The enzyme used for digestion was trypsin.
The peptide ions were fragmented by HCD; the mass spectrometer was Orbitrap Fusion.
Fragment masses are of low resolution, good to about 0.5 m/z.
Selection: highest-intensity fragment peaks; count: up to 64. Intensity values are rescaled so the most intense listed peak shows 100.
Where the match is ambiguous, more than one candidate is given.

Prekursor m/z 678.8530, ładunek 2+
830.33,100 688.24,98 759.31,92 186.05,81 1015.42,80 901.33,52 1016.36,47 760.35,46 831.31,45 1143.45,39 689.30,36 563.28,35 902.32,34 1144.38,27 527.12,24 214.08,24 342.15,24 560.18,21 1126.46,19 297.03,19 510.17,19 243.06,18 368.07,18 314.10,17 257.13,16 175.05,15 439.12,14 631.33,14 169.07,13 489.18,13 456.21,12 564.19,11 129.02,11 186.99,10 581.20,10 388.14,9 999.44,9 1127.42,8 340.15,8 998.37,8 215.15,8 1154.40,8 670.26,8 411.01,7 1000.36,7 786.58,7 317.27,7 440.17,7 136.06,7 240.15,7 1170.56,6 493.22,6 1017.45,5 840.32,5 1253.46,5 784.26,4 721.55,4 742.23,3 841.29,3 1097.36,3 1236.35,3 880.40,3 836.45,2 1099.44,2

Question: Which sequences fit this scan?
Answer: NVQNAAAGAATAAAR (high)

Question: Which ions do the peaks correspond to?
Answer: y(1) 175.05, a(2) 186.05, b(2) 214.08, a(3) 314.10, y(3) 317.27, b(3) 342.15, y(4) 388.14, b(4)-NH3 439.12, b(4) 456.21, y(5) 489.18, b(5)-NH3 510.17, b(5) 527.12, y(6) 560.18, y(13)-H2O(2+) 563.28, b(6)-NH3 581.20, y(7) 631.33, y(8) 688.24, y(8) 13C 689.30, y(9)-NH3 742.23, y(9) 759.31, y(9) 13C 760.35, y(10) 830.33, y(10) 13C 831.31, a(10) 840.32, y(11) 901.33, y(11) 13C 902.32, y(12)-NH3 998.37, y(12) 1015.42, y(12) 13C 1016.36, y(13)-NH3 1126.46, y(13)-NH3 13C 1127.42, y(13) 1143.45, y(13) 13C 1144.38, a(14) 1154.40

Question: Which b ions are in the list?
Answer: b2, b3, b4 and b5.